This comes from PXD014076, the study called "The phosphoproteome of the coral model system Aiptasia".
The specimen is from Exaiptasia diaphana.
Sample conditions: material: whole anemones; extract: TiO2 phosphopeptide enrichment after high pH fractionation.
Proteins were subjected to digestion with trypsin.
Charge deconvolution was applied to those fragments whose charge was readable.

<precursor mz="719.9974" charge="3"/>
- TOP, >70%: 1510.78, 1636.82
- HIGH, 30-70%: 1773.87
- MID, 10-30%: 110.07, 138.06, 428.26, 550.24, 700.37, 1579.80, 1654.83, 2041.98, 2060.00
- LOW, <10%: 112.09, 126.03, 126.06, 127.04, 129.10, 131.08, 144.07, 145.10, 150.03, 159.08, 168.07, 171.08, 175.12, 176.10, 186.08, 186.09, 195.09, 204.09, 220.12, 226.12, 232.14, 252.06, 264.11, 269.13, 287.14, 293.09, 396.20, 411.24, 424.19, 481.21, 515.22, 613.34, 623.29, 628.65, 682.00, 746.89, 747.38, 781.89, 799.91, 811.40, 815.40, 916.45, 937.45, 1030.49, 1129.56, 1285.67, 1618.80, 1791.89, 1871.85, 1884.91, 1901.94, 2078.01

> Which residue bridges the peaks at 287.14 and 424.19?
Gap 137.05: histidine (H), residue mass 137.06.

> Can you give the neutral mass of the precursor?
From (m/z − 1.00728) × 3 we get 2156.970 Da.

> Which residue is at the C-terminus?
Arginine (R)

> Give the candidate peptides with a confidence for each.
TGQHGS[+79.9663]PQRVNTDSGQPVGR
Certainty: secure

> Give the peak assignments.
- 175.12: y1
- 232.14: y2
- 428.26: y4
- 613.34: y6
- 700.37: y7
- 815.40: y8
- 916.45: y9
- 1030.49: y10
- 1129.56: y11
- 1285.67: y12
- 1510.78: y14
- 1871.85: y17
- 159.08: b2
- 287.14: b3
- 424.19: b4
- 481.21: b5
- 515.22: b9^2
- 411.24: y4-17
- 746.89: y14-18^2
- 747.38: y14-17^2
- 1579.80: y15-98
- 1636.82: y16-98
- 1773.87: y17-98
- 1901.94: y18-98
- 269.13: b3-18
- 204.09: b4-17^2
- 550.24: b6-98
- 131.08: a2
- 396.20: a4
- 186.09: int GQ
- 195.09: int HG
- 226.12: int PQ
- 110.07: imm H
- 112.09: imm R-17